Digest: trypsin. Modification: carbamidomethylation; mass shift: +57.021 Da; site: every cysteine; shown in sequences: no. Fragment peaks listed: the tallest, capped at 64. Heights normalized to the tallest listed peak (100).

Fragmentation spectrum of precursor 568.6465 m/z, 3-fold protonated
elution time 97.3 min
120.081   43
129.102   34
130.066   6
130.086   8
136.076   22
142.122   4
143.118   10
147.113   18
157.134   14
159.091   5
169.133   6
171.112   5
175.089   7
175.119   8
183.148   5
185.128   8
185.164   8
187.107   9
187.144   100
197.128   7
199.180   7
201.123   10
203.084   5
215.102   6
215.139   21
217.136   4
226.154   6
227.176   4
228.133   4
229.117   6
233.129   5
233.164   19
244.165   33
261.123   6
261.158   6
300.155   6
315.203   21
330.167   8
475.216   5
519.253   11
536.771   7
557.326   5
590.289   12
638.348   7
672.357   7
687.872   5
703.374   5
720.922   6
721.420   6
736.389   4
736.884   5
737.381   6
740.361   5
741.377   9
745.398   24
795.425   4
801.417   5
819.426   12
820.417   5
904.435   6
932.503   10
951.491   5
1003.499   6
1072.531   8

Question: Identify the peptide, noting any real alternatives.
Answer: TIDVTNKLFDEIAPK, 0.99

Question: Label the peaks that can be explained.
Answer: 120.081 -> Imm-F, 129.102 -> y(1)-H2O, 130.086 -> y(1)-NH3, 147.113 -> y(1), 157.134 -> internal IA-CO, 185.128 -> internal IA, 187.107 -> internal DV-CO, 187.144 -> a(2), 197.128 -> b(2)-H2O, 201.123 -> internal VT, 215.102 -> internal DV, 215.139 -> b(2), 226.154 -> y(2)-H2O, 229.117 -> internal ID, 233.164 -> internal LF-CO, 244.165 -> y(2), 261.158 -> internal LF, 315.203 -> y(3), 330.167 -> b(3), 557.326 -> y(5), 638.348 -> y(11)++, 672.357 -> y(6), 736.389 -> y(13)-H2O++, 736.884 -> y(13)-NH3++, 737.381 -> y(13)-NH3++ isotope, 745.398 -> y(13)++, 801.417 -> y(7)-H2O, 819.426 -> y(7), 932.503 -> y(8)

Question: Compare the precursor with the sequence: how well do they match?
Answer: The error is +2.1 ppm, given a calculated m/z of 568.6453.

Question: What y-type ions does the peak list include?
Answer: y1, y2, y3, y5, y6, y7, y8, y11 and y13.

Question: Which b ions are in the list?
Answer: b2 and b3.

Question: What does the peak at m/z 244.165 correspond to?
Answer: m/z 244.165: y(2), the last 2 residues (PK), charge 1+.